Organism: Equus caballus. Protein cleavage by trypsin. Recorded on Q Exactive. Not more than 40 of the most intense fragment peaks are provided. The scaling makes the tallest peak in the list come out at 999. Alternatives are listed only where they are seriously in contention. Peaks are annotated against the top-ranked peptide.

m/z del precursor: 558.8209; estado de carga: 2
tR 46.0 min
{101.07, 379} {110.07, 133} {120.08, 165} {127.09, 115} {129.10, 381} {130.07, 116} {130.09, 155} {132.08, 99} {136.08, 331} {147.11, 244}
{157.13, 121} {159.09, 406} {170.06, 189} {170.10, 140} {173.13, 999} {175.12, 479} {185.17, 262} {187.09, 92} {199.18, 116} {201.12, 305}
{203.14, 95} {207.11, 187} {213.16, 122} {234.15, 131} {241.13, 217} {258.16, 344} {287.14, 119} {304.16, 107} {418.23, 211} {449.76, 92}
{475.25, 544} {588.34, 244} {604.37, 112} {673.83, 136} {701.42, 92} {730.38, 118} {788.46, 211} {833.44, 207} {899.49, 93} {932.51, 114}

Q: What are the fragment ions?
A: y1 +K 147.11 | y2 +S 234.15 | y4 +PS 418.23 | y5 +G 475.25 | y6 +L 588.34 | y7 +L 701.42 | y8 +S 788.46 | b2 +SL 201.12 | y1-H2O 129.10 | y1-NH3 130.09 | y9-NH3 899.49 | y9-H2O(2+) 449.76 | a2 173.13 | imm Q 101.07

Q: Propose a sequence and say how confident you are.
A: SLQSLLGPSSK (almost certain)

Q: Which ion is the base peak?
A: mz=173.13; ion=a2; description=the first 2 residues (SL), charge 1+, minus CO

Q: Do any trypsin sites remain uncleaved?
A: No missed cleavages.